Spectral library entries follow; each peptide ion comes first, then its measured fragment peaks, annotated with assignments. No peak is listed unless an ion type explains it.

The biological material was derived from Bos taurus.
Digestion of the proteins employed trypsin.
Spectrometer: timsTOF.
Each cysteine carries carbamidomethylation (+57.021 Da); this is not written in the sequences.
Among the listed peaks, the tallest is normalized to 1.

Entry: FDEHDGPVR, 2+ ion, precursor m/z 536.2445
- 340.676,0.09 (y6++)
- 371.239,0.07 (y3)
- 428.257,0.56 (y4)
- 526.269,0.08 (y5-NH3)
- 527.236,0.28 (precursor-H2O++)
- 543.281,1.00 (y5)
- 644.229,0.41 (b5)
- 663.317,0.11 (y6-NH3)
- 680.339,0.43 (y6)
- 683.234,0.09 (b6-H2O)
- 809.385,0.58 (y7)
- 924.412,0.70 (y8)
Confidence: confident, 99%

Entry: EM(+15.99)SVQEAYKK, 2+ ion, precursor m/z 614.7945
- 213.088,0.09 (b2-CH4SO)
- 346.103,0.33 (b3-H2O)
- 364.118,0.08 (b3)
- 438.271,0.30 (y3)
- 467.758,0.09 (y8-H2O++)
- 550.278,0.15 (y9++)
- 582.798,0.10 (precursor-CH4SO++)
- 620.334,0.17 (y5-H2O)
- 638.347,0.28 (y5)
- 702.284,0.10 (b6-H2O)
- 749.381,0.29 (y6-NH3)
- 766.406,1.00 (y6)
- 773.327,0.08 (b7-H2O)
- 791.318,0.22 (b7)
- 865.476,0.48 (y7)
- 934.483,0.15 (y8-H2O)
- 952.507,0.70 (y8)
- 954.371,0.08 (b8)
Confidence: confident, 99%

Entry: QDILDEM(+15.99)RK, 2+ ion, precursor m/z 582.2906
- 244.089,0.07 (b2)
- 339.167,0.09 (b3-H2O)
- 340.149,0.15 (b3-NH3)
- 357.175,0.20 (b3)
- 404.201,0.06 (y6++)
- 515.292,0.06 (y4-CH4SO)
- 567.274,0.06 (b5-H2O)
- 573.277,0.96 (precursor-H2O++)
- 579.286,0.22 (y4)
- 630.317,0.78 (y5-CH4SO)
- 677.289,0.06 (y5-NH3)
- 694.314,1.00 (y5)
- 743.403,0.45 (y6-CH4SO)
- 807.398,0.74 (y6)
- 856.486,0.23 (y7-CH4SO)
- 920.482,0.33 (y7)
- 971.510,0.08 (y8-CH4SO)
Confidence: confident, 99%

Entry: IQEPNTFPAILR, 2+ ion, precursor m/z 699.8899
- 212.103,0.11 (int(PN))
- 242.153,0.12 (b2)
- 343.198,0.06 (a3)
- 363.163,0.04 (int(NTF))
- 371.196,0.39 (b3)
- 457.752,0.04 (y8-NH3++)
- 472.321,0.10 (y4)
- 505.790,0.05 (y9-H2O++)
- 569.374,1.00 (y5)
- 716.442,0.52 (y6)
- 817.496,0.23 (y7)
- 931.534,0.32 (y8)
- 1011.565,0.11 (y9-NH3)
- 1028.586,0.58 (y9)
- 1140.602,0.05 (y10-NH3)
- 1157.625,0.71 (y10)
Confidence: confident, 99%